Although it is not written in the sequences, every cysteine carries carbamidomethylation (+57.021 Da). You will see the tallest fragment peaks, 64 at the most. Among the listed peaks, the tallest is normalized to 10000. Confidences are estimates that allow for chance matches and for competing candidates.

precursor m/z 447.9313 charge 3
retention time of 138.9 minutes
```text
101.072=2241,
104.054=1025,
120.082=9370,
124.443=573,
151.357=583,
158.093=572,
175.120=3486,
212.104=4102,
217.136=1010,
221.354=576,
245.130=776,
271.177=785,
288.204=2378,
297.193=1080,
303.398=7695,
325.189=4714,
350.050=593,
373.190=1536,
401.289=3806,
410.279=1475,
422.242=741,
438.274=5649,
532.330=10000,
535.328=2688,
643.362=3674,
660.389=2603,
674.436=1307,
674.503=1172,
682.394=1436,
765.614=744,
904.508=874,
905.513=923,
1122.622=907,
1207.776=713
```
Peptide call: IPNIPFQMLLR
How sure: 98%
Also possible: none found
Modified residues: none
Monoisotopic mass: 1340.7639 Da
Intensity explained: 82%
Observed mass: 1340.772 Da
Order taken from the database: I1-N3
Peak assignments: [(532.330, "y4"), (120.082, "imm(F)"), (438.274, "b4"), (325.189, "b3"), (212.104, "internal PN"), (401.289, "y3"), (643.362, "y5-NH3"), (175.120, "y1"), (535.328, "b5"), (660.389, "y5"), (288.204, "y2"), (101.072, "imm(Q)"), (373.190, "internal PFQ"), (410.279, "a4"), (682.394, "b6"), (297.193, "a3"), (104.054, "imm(M)"), (217.136, "internal PF-CO"), (905.513, "y7 13C"), (904.508, "y7"), (271.177, "y2-NH3"), (245.130, "internal PF"), (422.242, "internal PNIP"), (158.093, "y1-NH3")]

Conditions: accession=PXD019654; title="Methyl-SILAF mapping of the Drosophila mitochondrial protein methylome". In terms of species, the sample is from Drosophila melanogaster. Digested with trypsin. Fragmented by HCD.